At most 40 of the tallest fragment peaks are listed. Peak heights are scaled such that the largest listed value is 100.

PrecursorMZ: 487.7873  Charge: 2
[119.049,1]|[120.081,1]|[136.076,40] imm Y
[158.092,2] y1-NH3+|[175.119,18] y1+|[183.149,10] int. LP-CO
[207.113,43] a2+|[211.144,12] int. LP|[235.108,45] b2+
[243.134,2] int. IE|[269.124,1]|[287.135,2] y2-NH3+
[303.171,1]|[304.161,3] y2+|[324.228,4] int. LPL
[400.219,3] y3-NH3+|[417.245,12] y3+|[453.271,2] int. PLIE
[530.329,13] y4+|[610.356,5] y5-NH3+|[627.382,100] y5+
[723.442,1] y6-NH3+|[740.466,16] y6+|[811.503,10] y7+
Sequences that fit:
  YALPLIER (almost certain)
Formula: C46H75N11O12
Theoretical neutral mass: 973.5597 Da
Precursor neutral mass: 973.560 Da
Order not fixed by the main ion series: none

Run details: Organisms in this study: Spodoptera frugiperda and Trichoplusia ni. Conditions of this sample: strain: Sf21; material: cells; extract: tryptic peptides, high pH reversed-phase prefractionated; method: MaxQuant Andromeda peak list, HCD FTMS. The enzyme used for digestion was trypsin. Where isotope peaks gave a fragment's charge, it was converted to its singly charged m/z.